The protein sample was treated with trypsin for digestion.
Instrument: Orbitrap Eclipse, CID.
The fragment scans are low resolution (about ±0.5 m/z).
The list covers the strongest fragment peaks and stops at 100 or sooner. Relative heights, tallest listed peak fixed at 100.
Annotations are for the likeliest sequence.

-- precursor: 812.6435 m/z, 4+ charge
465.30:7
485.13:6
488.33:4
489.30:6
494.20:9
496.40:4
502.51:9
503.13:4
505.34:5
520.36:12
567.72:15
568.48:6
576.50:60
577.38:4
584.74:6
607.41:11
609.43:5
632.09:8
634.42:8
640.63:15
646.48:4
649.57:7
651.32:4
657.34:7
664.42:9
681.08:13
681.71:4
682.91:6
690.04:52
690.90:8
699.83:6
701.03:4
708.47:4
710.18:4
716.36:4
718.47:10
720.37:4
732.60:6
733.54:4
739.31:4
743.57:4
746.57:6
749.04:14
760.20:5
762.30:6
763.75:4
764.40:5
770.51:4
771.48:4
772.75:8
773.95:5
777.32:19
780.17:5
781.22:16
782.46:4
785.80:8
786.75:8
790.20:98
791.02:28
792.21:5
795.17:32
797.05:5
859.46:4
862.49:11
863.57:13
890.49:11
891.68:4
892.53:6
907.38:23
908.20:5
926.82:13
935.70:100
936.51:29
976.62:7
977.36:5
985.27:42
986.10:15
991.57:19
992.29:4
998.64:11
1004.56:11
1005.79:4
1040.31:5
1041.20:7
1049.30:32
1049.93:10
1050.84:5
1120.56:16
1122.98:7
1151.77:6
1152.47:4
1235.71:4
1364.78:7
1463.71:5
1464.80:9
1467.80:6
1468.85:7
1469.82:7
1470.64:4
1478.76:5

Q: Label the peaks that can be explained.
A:
790.20,y14++
863.57,y15++
907.38,y16++
935.70,y17++
985.27,y18++
1049.30,y19++
749.04,y20+++
1364.78,y25++
520.36,b3
607.41,b4
664.42,b5
890.49,b7
1004.56,b8
690.04,b11++
718.47,b12++
1463.71,y13-H2O
1464.80,y13-NH3
862.49,a7 or y23+++
891.68,b7 M+1

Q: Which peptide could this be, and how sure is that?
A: (+304.21)-SGASGPENFQVGSM(+15.99)PPAQQQITSGQMHR, 0.98

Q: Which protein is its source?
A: Talin-1 (TLN1, Q9Y490), residues 455 to 482.